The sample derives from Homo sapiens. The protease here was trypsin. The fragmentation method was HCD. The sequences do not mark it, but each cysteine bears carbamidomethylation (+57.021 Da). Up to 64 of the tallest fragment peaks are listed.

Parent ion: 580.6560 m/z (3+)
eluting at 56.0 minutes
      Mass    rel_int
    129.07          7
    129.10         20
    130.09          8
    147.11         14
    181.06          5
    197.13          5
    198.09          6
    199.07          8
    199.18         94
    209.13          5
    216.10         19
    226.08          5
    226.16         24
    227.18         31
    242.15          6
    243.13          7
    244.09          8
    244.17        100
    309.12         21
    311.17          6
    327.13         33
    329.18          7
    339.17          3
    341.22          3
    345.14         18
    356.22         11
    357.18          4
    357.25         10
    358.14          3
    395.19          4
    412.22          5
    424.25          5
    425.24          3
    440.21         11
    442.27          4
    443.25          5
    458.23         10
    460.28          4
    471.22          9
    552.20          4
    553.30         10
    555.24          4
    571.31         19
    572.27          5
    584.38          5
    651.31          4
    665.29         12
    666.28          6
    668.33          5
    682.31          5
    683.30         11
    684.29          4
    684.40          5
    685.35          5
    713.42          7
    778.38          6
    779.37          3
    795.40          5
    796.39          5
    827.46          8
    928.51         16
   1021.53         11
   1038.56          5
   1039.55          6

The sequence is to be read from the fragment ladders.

The precursor, m/z 580.6560 with charge state 3+, has neutral mass 1738.946 Da.

y ladder from the C-terminus, baseline water + proton = 19.018:
y1 147.11: +128.09 = K
y2 244.17: +97.06 = P
y3 357.25: +113.08 = L/I
y5 584.38: +227.13 = maybe A + R, or L/I + N, or Q + V; order not shown
y6 713.42: +129.04 = E
y7 827.46: +114.04 = N
y8 928.51: +101.05 = T
Mass difference, last y ion to MH+: 811.44 = an unassigned stretch

b ladder as read from the N-terminus, with a proton (1.007) as the base:
b2 227.18: +226.17 = a gap consistent with L/I + L/I
b3 356.22: +129.04 = E
b4 443.25: +87.03 = S
b5 571.31: +128.06 = Q

Across the two ladders, b 571.31 to the complement of y 928.51: 241.14 = maybe L/I + Q; order not shown

The steps fix [gap 226.17]ESQ[gap 241.14]TNE[gap 227.13]LPK, where a mass stands for residues that they leave open. L stands for leucine or isoleucine, which have the same mass.

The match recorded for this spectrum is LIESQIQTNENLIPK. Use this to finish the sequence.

- LI: calculated 226.168, observed 226.17
- IQ: calculated 241.143, observed 241.14
- NL: calculated 227.127, observed 227.13
The peptide's calculated mass is 1738.947 Da.

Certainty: 0.99
Labelled peaks: 244.17 y2+, 199.18 a2+, 327.13 internal-ESQ-H2O, 227.18 b2+, 226.16 y2-H2O+, 129.10 y1-H2O+, 216.10 internal-SQ, 571.31 b5+, 345.14 internal-ESQ, 928.51 y8+, 147.11 y1+, 356.22 b3+, 458.23 internal-IESQ, 357.25 y3+, 553.30 b5-H2O+, 471.22 internal-NENL, 130.09 y1-NH3+, 827.46 y7+, 244.09 internal-NE, 713.42 y6+, 243.13 internal-IE, 329.18 internal-SQI, 242.15 internal-QI, 311.17 internal-SQI-H2O, 1039.55 y9-NH3+, 198.09 internal-SQ-H2O, 443.25 b4+, 1038.56 y9-H2O+, 226.08 internal-NE-H2O, 584.38 y5+, 341.22 internal-NLI, 358.14 internal-NEN, 425.24 b4-H2O+